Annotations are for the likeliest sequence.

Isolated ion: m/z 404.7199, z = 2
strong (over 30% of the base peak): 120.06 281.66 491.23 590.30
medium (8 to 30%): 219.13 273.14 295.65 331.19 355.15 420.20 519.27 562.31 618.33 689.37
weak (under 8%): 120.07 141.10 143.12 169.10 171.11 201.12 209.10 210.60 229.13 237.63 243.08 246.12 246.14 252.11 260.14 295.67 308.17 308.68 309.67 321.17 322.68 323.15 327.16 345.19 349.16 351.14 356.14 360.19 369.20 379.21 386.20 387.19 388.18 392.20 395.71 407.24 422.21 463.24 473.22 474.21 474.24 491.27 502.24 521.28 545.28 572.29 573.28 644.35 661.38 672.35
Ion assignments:
| m/z | ion |
|---|---|
| 120.06 | y1 |
| 141.10 | a2 |
| 143.12 | internal-AV-CO |
| 169.10 | b2 |
| 171.11 | internal-AV |
| 201.12 | y2-H2O |
| 209.10 | internal-HA |
| 210.60 | b4²⁺ |
| 219.13 | y2 |
| 246.12 | b5²⁺ |
| 252.11 | internal-NH |
| 295.65 | b6²⁺ |
| 308.17 | internal-HAV |
| 323.15 | internal-NHA |
| 345.19 | b7²⁺ |
| 349.16 | internal-PNH |
| 360.19 | y7-H2O²⁺ |
| 369.20 | y7²⁺ |
| 392.20 | a4 |
| 395.71 | precursor-H2O²⁺ |
| 407.24 | internal-HAVV |
| 420.20 | b4 |
| 422.21 | internal-NHAV |
| 463.24 | a5 |
| 473.22 | b5-H2O |
| 474.21 | b5-NH3 |
| 491.23 | b5 |
| 519.27 | internal-PNHAV |
| 562.31 | a6 |
| 572.29 | b6-H2O |
| 573.28 | b6-NH3 |
| 590.30 | b6 |
| 618.33 | internal-PNHAVV |
| 661.38 | a7 |
| 672.35 | b7-NH3 |
| 689.37 | b7 |
Likeliest peptide: APNHAVVT (prob. 98%)
Mods: none
Elemental formula: C35H57N11O11
Mass error: +1.7 ppm
Share of listed intensity explained: 72%
Order taken from the database: N3-H4

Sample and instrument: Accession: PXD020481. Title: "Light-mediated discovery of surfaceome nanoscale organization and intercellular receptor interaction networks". Sample conditions: organism: Homo sapiens; material: purified holo-transferrin coupled to thiorhodamine singlet oxygen generator; biocytin-hydrazide: 5 mM; method: nanoLC reversed phase C18, Orbitrap Fusion Lumos, data-dependent acquisition. Digestion of the proteins employed trypsin. Fragmentation used: HCD.